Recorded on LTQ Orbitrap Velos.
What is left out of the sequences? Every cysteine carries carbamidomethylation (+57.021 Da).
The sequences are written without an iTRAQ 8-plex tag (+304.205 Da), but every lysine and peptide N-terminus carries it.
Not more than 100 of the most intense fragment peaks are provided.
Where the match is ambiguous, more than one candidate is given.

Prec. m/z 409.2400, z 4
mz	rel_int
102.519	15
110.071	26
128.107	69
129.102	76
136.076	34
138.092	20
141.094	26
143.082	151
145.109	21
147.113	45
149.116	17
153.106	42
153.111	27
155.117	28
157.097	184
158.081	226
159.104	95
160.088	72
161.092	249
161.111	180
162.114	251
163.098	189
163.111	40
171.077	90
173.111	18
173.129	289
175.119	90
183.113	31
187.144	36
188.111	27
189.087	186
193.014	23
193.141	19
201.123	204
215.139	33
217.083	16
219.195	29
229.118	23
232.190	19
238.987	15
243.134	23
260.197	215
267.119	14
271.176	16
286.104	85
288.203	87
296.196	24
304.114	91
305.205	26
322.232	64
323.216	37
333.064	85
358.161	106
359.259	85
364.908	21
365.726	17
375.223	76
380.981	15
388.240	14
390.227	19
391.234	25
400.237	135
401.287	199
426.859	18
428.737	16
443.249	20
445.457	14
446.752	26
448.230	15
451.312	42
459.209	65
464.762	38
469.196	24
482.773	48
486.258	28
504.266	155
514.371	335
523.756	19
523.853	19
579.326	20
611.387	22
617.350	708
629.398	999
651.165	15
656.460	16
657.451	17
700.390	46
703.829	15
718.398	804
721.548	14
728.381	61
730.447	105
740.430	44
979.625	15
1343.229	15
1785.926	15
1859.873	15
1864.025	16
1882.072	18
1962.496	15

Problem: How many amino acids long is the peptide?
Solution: The peptide has 8 residues.

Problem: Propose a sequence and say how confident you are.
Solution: KS[Phospho]TDLLIR (confidence 0.95)

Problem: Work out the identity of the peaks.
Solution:
y1 175.119
y2 288.203
y3 401.287
y4 514.371
y5 629.398
y6 730.447
y6^2 365.726
y2-NH3 271.176
y5-H2O 611.387
y7-H3PO4^2 400.237
int(TDLL) 443.249

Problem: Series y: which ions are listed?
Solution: y1, y2, y3, y4, y5 and y6.

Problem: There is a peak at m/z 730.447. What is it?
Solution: m/z 730.447 corresponds to y6, i.e. the last 6 residues (TDLLIR), charge 1+.

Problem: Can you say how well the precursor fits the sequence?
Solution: Theory gives m/z 409.2429; the error is then -7.1 ppm.